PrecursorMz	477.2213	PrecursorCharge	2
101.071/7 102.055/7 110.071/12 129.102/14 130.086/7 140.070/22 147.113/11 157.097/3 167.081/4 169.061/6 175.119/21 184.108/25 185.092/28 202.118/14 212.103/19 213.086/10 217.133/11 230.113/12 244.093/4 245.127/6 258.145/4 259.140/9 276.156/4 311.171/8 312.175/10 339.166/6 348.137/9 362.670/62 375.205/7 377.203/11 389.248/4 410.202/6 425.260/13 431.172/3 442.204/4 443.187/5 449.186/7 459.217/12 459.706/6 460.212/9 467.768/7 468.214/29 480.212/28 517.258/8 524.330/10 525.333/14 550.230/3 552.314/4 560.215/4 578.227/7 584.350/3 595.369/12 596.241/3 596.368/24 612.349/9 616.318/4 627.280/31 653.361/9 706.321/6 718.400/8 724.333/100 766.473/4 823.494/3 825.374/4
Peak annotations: a1 = 101.071; imm(E) = 102.055; y1-H2O = 129.102; y1-NH3 = 130.086; y1 = 147.113; a2 = 202.118; b2-H2O = 212.103; b2-NH3 = 213.086; internal-PF-CO = 217.133; b2 = 230.113; internal-PF = 245.127; y2-H2O = 258.145; y2 = 276.156; internal-PFC = 348.137; y6++ = 362.670; y3 = 377.203; internal-TPFC = 449.186; p-H2O++ = 468.214; y4 = 480.212; b5-NH3 = 560.215; internal-PFCTE = 578.227; y5 = 627.280; y6-H2O = 706.321; y6 = 724.333; y7 = 825.374
Match: QTPFCTEK
Est. probability: 90%
Other possibilities: none
PTMs: none
Molecular formula: C41H64N10O14S
Explained intensity: 55%
Cleavages seen: 7 of 7
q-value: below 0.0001
Protein: Glycine dehydrogenase (decarboxylating) (gcvP, B2UNH4)
Location: 458-465
Protein's organism: Akkermansia muciniphila
Neutral mass: 952.428 Da
Probably mixed in: EGGLAVIHR (2+, m/z 476.27): y1 = 175.119; b3 = 244.093; y2 = 312.175; y3 = 425.260; y4 = 524.330; y5 = 595.369

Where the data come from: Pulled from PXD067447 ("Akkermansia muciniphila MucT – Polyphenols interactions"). Species sampled: Akkermansia muciniphila ATCC BAA-835. Sample conditions: strain: MucT (ATCC BAA-835); material: cells; medium: basal medium; treatment: vehicle control; time: 21 h. Cleaved with trypsin. The measurements used Orbitrap Exploris 480 as the mass spectrometer and HCD for fragmentation.